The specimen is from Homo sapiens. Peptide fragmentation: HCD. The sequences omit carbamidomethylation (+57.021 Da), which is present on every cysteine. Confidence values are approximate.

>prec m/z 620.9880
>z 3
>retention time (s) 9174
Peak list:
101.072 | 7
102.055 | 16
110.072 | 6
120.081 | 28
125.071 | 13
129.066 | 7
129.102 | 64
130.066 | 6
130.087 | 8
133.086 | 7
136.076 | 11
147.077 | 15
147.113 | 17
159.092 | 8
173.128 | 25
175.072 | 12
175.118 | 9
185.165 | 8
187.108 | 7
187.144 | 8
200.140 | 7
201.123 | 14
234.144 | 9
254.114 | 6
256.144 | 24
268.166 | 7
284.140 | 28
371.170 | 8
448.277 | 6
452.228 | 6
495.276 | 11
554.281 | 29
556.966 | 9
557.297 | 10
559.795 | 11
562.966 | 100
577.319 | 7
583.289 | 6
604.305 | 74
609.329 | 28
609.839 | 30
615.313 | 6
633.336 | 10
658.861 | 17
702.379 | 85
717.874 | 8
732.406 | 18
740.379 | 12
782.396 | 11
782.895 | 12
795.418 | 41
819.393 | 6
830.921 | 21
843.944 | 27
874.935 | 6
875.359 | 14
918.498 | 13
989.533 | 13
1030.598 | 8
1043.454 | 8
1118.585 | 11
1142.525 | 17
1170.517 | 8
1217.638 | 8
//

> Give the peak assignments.
y1 +R 175.118, y6 604.305, y7 +K 732.406, y9 +SV 918.498, y10 +A 989.533, y10++ 495.276, y11 +E 1118.585, y11++ 559.795, y12 +V 1217.638, y12++ 609.329, y13++ +V 658.861, y14++ +S 702.379, y15++ +W 795.418, y16++ +P 843.944, y16+++ 562.966, b2 +SS 175.072, b3-H2O 254.114, a2 147.077, precursor-NH3+++ 615.313, int. SPW 371.170, Imm-E 102.055, Imm-W 159.092

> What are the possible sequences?
- SSPWSVVEASVKPGSSTR, 99%